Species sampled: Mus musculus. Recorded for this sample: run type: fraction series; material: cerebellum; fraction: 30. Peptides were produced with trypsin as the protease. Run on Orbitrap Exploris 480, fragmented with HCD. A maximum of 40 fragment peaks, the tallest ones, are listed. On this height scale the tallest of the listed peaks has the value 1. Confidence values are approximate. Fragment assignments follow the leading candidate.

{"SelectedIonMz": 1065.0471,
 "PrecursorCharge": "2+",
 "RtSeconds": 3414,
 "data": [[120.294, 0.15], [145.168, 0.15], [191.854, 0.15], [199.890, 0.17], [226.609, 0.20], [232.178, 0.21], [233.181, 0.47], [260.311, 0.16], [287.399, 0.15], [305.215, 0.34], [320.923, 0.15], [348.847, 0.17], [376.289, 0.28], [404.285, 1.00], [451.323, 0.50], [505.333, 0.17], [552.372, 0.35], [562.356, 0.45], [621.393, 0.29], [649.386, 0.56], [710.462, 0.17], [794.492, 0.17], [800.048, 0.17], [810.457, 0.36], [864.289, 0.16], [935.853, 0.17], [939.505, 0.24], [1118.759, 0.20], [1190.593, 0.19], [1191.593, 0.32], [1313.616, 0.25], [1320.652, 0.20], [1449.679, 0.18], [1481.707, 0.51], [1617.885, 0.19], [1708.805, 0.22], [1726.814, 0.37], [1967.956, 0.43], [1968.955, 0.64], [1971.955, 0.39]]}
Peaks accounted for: 451.323 y1 +K[TMTpro]; 552.372 y2 +T; 810.457 y4 +EE; 939.505 y5 +E; 404.285 b1 +[TMTpro]-V; 505.333 b2 +T; 562.356 b3 +G; 649.386 b4 +S; 1190.593 b9; 376.289 a1; 621.393 a4; 305.215 cleaved tag
Putative peptide: [TMTpro]-VTGSPAEEDEEETK[TMTpro], confident
Calculated mass: 2128.0669 Da | Backbone bonds with an ion: 8 of 13 | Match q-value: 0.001 | Species: Mus musculus | Order not fixed by the main ion series: P5-D9